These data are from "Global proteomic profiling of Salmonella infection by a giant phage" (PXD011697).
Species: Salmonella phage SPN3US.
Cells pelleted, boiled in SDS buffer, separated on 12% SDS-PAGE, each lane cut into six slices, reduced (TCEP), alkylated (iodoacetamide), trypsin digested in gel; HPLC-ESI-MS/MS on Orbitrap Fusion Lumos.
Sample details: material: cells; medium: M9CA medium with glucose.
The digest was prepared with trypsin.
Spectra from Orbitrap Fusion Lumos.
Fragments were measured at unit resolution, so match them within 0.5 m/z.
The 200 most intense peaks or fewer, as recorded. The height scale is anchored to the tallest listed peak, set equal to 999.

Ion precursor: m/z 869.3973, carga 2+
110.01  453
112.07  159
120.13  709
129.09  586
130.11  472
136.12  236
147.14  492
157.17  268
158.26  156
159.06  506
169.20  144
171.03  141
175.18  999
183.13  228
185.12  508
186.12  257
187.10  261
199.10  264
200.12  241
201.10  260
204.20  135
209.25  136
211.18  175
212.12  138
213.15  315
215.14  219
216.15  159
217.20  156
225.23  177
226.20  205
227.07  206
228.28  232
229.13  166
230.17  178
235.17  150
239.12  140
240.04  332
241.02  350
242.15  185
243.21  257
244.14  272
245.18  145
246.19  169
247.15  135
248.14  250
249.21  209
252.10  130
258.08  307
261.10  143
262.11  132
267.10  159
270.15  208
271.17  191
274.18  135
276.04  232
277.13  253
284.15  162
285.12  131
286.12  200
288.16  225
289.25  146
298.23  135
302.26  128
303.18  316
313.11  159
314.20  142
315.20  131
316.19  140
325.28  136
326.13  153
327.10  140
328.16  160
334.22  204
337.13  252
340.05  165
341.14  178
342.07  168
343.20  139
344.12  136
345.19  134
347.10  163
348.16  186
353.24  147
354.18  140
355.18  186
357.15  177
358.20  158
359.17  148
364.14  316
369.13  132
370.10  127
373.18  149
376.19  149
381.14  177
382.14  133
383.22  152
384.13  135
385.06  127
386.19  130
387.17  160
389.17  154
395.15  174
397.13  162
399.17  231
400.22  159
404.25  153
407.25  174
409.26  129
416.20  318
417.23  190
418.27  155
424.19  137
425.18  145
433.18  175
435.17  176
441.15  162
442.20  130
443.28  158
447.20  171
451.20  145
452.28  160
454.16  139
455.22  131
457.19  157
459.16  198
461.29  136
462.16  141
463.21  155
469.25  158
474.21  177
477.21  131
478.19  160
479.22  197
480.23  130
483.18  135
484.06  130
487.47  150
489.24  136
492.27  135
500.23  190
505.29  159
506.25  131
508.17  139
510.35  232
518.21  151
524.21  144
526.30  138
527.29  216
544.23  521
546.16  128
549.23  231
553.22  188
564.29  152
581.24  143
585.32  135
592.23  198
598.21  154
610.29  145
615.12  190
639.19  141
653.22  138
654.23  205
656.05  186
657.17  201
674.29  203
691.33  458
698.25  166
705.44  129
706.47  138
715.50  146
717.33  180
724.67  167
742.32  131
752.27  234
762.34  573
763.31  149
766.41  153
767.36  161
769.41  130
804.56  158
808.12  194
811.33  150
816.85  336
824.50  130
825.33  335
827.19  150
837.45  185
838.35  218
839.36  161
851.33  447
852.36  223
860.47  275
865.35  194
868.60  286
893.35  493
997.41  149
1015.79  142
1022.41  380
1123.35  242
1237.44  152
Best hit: [+42.0106]-SEQNNTEMAFQIQR
Match confidence: confident
Other candidates: none
Mods: acetylation on the N-terminus
Elemental formula: C71H112N22O27S
Calculated mass: 1736.7788 Da
Error: +0.7 ppm
Share of listed intensity explained: 16%
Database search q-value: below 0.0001
Neutral mass: 1736.780 Da
What each peak is: y(1) (175.18) | imm(F) (120.13) | y(6) (762.34) | y(4) (544.23) | y(7) (893.35) | y(5) (691.33) | y(8) (1022.41) | b(2)-H2O (241.02) | y(3) (416.20) | y(2) (303.18) | precursor-H2O²⁺ (860.47) | b(5) (615.12) | b(6)-H2O (698.25) | b(3) (387.17) | y(6) 13C (763.31) | y(4)-H2O (526.30) | b(4)-H2O (483.18) | b(3)-H2O (369.13)